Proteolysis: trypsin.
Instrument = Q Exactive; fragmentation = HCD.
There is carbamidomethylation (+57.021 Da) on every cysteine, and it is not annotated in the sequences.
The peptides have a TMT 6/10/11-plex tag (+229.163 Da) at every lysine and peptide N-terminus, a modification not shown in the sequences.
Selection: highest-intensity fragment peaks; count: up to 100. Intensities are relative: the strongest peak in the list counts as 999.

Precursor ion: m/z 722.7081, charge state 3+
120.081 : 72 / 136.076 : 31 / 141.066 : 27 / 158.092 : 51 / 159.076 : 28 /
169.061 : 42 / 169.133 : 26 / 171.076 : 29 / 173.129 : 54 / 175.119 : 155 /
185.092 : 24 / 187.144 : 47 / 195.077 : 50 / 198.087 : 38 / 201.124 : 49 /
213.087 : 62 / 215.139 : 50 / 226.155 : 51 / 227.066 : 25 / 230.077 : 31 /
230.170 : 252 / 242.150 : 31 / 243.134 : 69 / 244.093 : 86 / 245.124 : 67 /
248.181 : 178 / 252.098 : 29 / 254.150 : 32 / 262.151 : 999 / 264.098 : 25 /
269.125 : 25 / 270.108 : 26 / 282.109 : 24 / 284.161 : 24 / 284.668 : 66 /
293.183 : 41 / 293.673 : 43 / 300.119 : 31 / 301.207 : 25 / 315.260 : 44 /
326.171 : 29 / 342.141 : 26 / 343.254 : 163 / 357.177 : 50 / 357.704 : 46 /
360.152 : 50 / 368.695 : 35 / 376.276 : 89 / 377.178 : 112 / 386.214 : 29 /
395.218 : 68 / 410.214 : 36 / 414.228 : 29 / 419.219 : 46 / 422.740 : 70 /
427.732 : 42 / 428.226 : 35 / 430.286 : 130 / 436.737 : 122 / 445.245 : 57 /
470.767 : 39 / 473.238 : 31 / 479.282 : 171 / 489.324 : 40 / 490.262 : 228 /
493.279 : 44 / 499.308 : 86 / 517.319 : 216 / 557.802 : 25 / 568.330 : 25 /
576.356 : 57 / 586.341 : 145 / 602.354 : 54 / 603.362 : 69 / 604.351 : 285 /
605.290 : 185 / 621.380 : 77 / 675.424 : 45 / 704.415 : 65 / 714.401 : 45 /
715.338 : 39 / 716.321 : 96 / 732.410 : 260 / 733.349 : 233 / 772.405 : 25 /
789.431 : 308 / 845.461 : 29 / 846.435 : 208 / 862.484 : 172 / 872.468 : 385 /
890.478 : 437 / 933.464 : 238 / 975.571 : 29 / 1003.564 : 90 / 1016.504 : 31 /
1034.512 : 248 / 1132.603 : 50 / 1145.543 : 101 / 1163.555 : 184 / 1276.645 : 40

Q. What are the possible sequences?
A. {"LSSSQGTIETSLQDIDSR": "99%"}

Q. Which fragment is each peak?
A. 175.119 = y1; 262.151 = y2; 377.178 = y3; 490.262 = y4; 605.290 = y5; 733.349 = y6; 846.435 = y7; 933.464 = y8; 1034.512 = y9; 1163.555 = y10; 1276.645 = y11; 343.254 = b1; 430.286 = b2; 517.319 = b3; 604.351 = b4; 732.410 = b5; 789.431 = b6; 890.478 = b7; 1003.564 = b8; 1132.603 = b9; 158.092 = y1-NH3; 245.124 = y2-NH3; 360.152 = y3-NH3; 473.238 = y4-NH3; 715.338 = y6-H2O; 716.321 = y6-NH3; 1016.504 = y9-H2O; 1145.543 = y10-H2O; 499.308 = b3-H2O; 586.341 = b4-H2O; 714.401 = b5-H2O; 772.405 = b6-NH3; 872.468 = b7-H2O; 315.260 = a1; 489.324 = a3; 576.356 = a4; 704.415 = a5; 862.484 = a7; 975.571 = a8; 141.066 = internal GT-H2O; 159.076 = internal GT; 173.129 = internal SL-CO; 187.144 = internal TI-CO; 201.124 = internal SL; 215.139 = internal TI; 242.150 = internal LQ; 243.134 = internal IE; 244.093 = internal QD; 357.177 = internal LQD; 230.170 = intact tag

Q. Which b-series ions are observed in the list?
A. b1, b2, b3, b4, b5, b6, b7, b8 and b9.

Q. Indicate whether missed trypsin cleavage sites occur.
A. None.

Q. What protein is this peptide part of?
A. Serine/threonine-protein kinase TBK1 (TBK1, Q9UHD2), residues 508 to 525.